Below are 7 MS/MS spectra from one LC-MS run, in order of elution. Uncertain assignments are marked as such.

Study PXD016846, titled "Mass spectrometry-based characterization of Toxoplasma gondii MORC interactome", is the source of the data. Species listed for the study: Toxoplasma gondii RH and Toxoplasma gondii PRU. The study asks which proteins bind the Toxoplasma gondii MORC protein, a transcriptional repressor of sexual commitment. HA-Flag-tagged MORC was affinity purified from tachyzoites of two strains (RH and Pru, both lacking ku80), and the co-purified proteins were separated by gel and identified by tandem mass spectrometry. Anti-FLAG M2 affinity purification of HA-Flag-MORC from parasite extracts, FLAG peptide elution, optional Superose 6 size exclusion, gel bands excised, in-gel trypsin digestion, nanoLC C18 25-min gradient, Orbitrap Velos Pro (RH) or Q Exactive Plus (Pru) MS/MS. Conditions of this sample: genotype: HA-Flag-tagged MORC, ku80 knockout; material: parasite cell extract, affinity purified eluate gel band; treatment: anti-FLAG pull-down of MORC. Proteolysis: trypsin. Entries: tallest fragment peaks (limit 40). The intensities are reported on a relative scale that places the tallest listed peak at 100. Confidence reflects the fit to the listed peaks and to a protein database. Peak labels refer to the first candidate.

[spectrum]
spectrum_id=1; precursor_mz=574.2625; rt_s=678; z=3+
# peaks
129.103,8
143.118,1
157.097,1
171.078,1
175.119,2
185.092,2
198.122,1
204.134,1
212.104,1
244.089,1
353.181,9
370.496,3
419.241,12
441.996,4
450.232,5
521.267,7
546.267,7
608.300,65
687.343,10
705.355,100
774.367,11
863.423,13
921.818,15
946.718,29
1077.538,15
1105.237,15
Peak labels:
175.119: y1+
450.232: y4+
521.267: y5+
608.300: y6+
705.355: y7+
353.181: y7++
863.423: y9+
687.343: y7-H2O+
774.367: y8-H2O+
157.097: int SP-CO
185.092: int SP
Peptide call: QSHC[Carbamidomethyl]PTFASPSASSTR
Probability: 90%

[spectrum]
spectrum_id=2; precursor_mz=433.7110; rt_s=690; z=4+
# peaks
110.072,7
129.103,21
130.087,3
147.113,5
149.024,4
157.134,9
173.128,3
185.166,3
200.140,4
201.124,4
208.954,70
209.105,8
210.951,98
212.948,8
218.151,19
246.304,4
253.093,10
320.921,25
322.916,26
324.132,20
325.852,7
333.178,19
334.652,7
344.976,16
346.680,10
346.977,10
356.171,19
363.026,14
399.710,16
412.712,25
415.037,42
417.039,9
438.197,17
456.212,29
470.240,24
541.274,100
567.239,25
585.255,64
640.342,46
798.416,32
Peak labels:
147.113: y1+
218.151: y2+
333.178: y3+
470.240: y4+
541.274: y5+
640.342: y6+
798.416: y8+
399.710: y8++
129.103: y1-H2O+
130.087: y1-NH3+
200.140: y2-H2O+
201.124: y2-NH3+
456.212: b4-H2O+
585.255: b5-H2O+
209.105: int AH
253.093: int HD
324.132: int AHD
110.072: Imm-H
Peptide call: ETKDEM[Oxidation]ALGTVAHDAK
Probability: 90%

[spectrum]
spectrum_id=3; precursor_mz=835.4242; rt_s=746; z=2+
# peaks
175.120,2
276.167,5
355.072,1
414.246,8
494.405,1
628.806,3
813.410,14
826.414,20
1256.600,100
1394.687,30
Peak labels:
175.120: y1+
276.167: y2+
1256.600: y12+
628.806: y12++
414.246: b4+
1394.687: b14+
826.414: p-H2O++
Peptide call: AVSRPTGGPGAWQETR
Probability: 60%
Other contenders: something unlisted (confidence 40%)

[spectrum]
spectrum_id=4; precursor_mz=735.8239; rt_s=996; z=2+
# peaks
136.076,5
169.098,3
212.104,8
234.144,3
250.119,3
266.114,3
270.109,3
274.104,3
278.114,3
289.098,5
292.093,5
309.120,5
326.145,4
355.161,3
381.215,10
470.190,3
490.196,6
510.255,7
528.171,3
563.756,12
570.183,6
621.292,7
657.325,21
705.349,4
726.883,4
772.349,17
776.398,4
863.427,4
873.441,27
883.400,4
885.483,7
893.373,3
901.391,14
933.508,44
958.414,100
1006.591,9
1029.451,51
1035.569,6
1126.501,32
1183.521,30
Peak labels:
234.144: y2+
381.215: y3+
510.255: y4+
657.325: y5+
772.349: y6+
901.391: y7+
958.414: y8+
1029.451: y9+
1126.501: y10+
563.756: y10++
1183.521: y11+
270.109: b3-H2O+
169.098: int PA
274.104: int SEG
355.161: int EGPA
470.190: int PAGED
Peptide call: ASEGPAGEDFEFSK
Probability: 99%

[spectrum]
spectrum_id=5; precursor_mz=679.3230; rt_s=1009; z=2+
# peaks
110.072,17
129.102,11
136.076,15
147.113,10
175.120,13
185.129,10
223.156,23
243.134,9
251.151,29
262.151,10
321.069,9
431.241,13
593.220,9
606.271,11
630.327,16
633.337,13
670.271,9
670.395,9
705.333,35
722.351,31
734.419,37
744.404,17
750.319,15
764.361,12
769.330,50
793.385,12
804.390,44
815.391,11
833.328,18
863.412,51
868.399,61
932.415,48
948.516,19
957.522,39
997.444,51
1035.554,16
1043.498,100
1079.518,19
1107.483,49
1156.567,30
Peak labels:
147.113: y1+
431.241: y3+
764.361: y5+
251.151: b2+
606.271: b9++
129.102: y1-H2O+
1043.498: y8-CH4SO+
863.412: b7-CH4SO+
223.156: a2+
110.072: Imm-H
Peptide call: HLLDDM[Oxidation]WHFK
Probability: 90%

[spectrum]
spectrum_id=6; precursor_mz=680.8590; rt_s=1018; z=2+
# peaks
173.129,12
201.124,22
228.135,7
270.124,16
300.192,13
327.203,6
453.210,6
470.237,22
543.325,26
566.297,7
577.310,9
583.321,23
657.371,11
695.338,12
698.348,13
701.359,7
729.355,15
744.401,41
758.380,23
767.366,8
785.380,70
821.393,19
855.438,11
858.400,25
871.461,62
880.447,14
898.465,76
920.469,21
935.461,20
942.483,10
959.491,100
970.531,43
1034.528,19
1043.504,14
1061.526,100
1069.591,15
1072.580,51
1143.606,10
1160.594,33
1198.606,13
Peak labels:
470.237: y4+
583.321: y5+
698.348: y6+
785.380: y7+
898.465: y8+
1061.526: y9+
1160.594: y10+
201.124: b2+
300.192: b3+
453.210: y4-NH3+
566.297: y5-NH3+
767.366: y7-H2O+
880.447: y8-H2O+
173.129: a2+
Peptide call: SLVYLSDLHEGK
Probability: 99%

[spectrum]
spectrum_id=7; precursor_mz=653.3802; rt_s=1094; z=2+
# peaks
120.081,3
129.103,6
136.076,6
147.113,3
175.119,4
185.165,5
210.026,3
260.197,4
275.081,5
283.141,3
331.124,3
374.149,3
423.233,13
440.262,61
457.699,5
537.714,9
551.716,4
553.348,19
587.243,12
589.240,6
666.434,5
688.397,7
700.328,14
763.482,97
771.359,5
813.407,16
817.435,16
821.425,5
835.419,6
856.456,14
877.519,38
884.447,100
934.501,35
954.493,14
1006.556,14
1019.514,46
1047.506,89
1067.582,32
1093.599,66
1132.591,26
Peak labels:
175.119: y1+
440.262: y4+
553.348: y5+
666.434: y6+
763.482: y7+
877.519: y8+
1006.556: y9+
1093.599: y10+
423.233: y4-NH3+
185.165: a2+
331.124: int SEN
Peptide call: VLSENPLLPPAR
Probability: 99%